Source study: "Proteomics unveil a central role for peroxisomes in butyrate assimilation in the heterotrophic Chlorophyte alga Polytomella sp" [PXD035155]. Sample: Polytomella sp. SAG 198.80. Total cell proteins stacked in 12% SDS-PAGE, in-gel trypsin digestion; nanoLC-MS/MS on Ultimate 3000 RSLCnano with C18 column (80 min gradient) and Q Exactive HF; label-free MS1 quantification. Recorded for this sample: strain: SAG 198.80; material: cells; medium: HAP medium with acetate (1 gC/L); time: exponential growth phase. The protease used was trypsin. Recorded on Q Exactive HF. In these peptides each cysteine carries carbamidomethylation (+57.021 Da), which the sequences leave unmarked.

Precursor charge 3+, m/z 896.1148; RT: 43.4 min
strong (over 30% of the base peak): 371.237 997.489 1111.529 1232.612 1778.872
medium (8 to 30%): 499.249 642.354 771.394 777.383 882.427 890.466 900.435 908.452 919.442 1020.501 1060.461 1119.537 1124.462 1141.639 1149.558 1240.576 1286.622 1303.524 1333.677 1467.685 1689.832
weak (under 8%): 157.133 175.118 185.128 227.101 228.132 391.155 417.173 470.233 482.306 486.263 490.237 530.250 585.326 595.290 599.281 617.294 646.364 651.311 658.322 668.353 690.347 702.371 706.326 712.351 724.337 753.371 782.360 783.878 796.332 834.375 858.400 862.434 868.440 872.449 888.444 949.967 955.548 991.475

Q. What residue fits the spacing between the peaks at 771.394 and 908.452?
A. With a residue mass of 137.059, histidine (H) matches the gap of 137.058.

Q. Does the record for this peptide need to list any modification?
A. No modifications to list.

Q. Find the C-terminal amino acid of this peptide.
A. R = arginine.

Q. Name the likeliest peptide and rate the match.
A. AIETGWIHPTINLENPEEGVDPVR
Certainty: 99%

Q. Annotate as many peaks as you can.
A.
997.489: y9
1111.529: y10
1778.872: y16
371.237: y3
771.394: b7
1689.832: b15
1240.576: y11
900.435: y8
1467.685: y13
642.354: y6
1333.677: b12
908.452: b8
1149.558: b21-H2O++
499.249: y9++
882.427: y8-H2O
753.371: y7-H2O
157.133: a2
949.967: b17-NH3++
490.237: y9-H2O++
486.263: y4
658.322: b6
668.353: int. PTINLE
185.128: b2
175.118: y1
227.101: int. PE
228.132: int. IN
585.326: y5

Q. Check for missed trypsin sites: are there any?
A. It has none.

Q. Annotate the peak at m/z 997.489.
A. The m/z 997.489 peak is y9, meaning the last 9 residues (PEEGVDPVR), charge 1+.

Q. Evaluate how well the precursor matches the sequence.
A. A theoretical m/z of 896.1206 puts the error at -6.4 ppm.

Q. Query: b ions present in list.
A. b2, b6, b7, b8, b12 and b15.